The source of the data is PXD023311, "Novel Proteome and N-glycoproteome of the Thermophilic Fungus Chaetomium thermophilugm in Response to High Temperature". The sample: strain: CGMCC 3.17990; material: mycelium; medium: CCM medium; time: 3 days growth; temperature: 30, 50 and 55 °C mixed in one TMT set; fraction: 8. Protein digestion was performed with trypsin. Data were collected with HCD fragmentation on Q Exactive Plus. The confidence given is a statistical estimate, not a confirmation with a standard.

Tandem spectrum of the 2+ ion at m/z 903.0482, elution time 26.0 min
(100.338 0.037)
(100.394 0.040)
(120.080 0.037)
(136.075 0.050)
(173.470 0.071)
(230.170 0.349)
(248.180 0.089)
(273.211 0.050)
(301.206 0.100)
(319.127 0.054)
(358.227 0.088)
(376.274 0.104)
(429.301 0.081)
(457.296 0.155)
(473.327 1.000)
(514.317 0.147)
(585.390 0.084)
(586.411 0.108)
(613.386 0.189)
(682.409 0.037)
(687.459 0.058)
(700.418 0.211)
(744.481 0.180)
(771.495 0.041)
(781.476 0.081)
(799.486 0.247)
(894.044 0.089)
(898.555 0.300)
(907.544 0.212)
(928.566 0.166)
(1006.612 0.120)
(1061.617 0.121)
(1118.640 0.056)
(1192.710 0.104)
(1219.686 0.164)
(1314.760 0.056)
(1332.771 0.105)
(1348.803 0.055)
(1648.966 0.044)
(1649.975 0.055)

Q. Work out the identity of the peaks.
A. y2 at 473.327, whole tag at 230.170, b8 at 898.555, b7 at 799.486, y6 at 907.544, b6 at 700.418, b5 at 613.386, y5 at 744.481, b11 at 1219.686, b3 at 457.296, b4 at 514.317, b9 at 1061.617, y7 at 1006.612, y3 at 586.411, b12 at 1332.771, y9 at 1192.710, y1 at 376.274, b1 at 301.206, precursor-H2O^2+ at 894.044, b2 at 358.227, a5 at 585.390, a3 at 429.301, b7-H2O at 781.476, y4 at 687.459, b10 at 1118.640, b12-H2O at 1314.760, y11 at 1348.803, imm(Y) at 136.075, a1 at 273.211, a7 at 771.495, b6-H2O at 682.409

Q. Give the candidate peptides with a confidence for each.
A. [+229.1629]-AGVGVSVVYGTLPK[+229.1629] [confident]

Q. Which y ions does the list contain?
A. y1, y2, y3, y4, y5, y6, y7, y9 and y11.

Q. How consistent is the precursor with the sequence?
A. The calculated m/z equals 903.0505; accordingly, the error equals -2.5 ppm.